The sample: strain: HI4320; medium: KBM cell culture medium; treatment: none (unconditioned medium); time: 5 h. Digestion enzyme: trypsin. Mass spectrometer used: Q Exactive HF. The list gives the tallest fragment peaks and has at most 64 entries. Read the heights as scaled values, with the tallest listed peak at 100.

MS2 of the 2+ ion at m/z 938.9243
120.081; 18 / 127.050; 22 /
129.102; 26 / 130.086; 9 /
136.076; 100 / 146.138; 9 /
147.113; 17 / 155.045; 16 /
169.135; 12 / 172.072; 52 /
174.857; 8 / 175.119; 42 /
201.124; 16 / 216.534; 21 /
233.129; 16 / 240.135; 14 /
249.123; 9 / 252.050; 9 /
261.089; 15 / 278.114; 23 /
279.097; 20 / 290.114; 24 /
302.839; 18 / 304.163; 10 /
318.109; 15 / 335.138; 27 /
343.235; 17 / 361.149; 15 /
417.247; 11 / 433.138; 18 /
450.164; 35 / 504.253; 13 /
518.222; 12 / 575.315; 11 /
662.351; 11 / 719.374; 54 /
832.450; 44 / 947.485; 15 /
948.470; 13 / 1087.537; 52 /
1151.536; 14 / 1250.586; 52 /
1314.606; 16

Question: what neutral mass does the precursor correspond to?
That works out to 1875.834 Da: (m/z − 1.00728) × 2.

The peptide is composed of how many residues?
17 residues.

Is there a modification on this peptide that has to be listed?
Yes, report oxidation on M8.

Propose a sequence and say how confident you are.
GNYDIYGM(+15.99)DIGSSAIER (99%)

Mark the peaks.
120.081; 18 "unknown" / 127.050; 22 "unknown" /
129.102; 26 "unknown" / 130.086; 9 "unknown" /
136.076; 100 "Y immonium" / 146.138; 9 "unknown" /
147.113; 17 "unknown" / 155.045; 16 "b2-NH3" /
169.135; 12 "unknown" / 172.072; 52 "b2" /
174.857; 8 "unknown" / 175.119; 42 "y1" /
201.124; 16 "unknown" / 216.534; 21 "unknown" /
233.129; 16 "unknown" / 240.135; 14 "unknown" /
249.123; 9 "unknown" / 252.050; 9 "unknown" /
261.089; 15 "unknown" / 278.114; 23 "int(NY)" /
279.097; 20 "int(YD)" / 290.114; 24 "unknown" /
302.839; 18 "unknown" / 304.163; 10 "y2" /
318.109; 15 "b3-NH3" / 335.138; 27 "b3" /
343.235; 17 "unknown" / 361.149; 15 "unknown" /
417.247; 11 "y3" / 433.138; 18 "b4-NH3" /
450.164; 35 "b4" / 504.253; 13 "unknown" /
518.222; 12 "unknown" / 575.315; 11 "y5" /
662.351; 11 "y6" / 719.374; 54 "y7" /
832.450; 44 "y8" / 947.485; 15 "y9" /
948.470; 13 "unknown" / 1087.537; 52 "y11-CH4SO" /
1151.536; 14 "y11" / 1250.586; 52 "unknown" /
1314.606; 16 "y12"

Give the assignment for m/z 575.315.
m/z 575.315: y5, the last 5 residues (SAIER), charge 1+.

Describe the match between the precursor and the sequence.
Against the calculated m/z of 938.9227, the error is +1.7 ppm.

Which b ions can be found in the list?
b2, b3 and b4.

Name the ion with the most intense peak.
What appears at m/z 136.076 is Y immonium, namely the immonium ion of tyrosine.